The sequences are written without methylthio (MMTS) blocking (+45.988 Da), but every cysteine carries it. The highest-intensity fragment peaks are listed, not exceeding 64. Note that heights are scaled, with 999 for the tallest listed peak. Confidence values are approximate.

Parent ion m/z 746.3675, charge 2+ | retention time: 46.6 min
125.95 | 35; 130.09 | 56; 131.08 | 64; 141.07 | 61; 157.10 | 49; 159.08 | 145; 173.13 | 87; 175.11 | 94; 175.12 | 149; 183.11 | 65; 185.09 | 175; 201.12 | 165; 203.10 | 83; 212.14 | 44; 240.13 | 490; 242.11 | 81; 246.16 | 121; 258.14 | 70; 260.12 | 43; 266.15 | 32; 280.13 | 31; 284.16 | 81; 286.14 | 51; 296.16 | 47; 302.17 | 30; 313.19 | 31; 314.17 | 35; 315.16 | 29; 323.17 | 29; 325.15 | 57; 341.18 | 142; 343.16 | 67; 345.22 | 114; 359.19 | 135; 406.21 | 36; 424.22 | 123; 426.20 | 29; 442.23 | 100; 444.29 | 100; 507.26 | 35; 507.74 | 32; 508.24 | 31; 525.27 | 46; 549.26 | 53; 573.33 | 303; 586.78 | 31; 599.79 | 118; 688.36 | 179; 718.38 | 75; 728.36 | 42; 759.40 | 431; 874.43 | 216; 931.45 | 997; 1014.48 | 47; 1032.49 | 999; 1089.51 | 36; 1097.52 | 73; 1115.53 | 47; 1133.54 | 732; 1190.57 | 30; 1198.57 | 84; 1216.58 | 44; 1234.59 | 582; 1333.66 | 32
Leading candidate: GTVTTTGDADEVVAR
Assignment confidence: near certain, 99%
Modifications: none | Share of listed intensity explained: 84% | Backbone bonds with an ion: 13 of 14 | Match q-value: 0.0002 | Measured neutral mass: 1490.720 Da
Annotation: 175.12 -> y1 | 246.16 -> y2 | 345.22 -> y3 | 444.29 -> y4 | 573.33 -> y5 | 688.36 -> y6 | 759.40 -> y7 | 874.43 -> y8 | 931.45 -> y9 | 1032.49 -> y10 | 1133.54 -> y11 | 1234.59 -> y12 | 1333.66 -> y13 | 159.08 -> b2 | 258.14 -> b3 | 359.19 -> b4 | 1014.48 -> y10-H2O | 507.74 -> y10-H2O++ | 508.24 -> y10-NH3++ | 1115.53 -> y11-H2O | 1216.58 -> y12-H2O | 141.07 -> b2-H2O | 240.13 -> b3-H2O | 341.18 -> b4-H2O | 442.23 -> b5-H2O | 131.08 -> a2 | 173.13 -> internal TV-CO | 175.11 -> internal TT-CO | 183.11 -> internal TV-H2O | 185.09 -> internal TT-H2O | 201.12 -> internal TV | 203.10 -> internal TT | 242.11 -> internal TTG-H2O | 260.12 -> internal TTG | 284.16 -> internal TVT-H2O | 302.17 -> internal TVT

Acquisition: Sample origin: Marchantia polymorpha. Proteins were cut into peptides with trypsin. Run on Orbitrap Exploris 480, fragmented with HCD.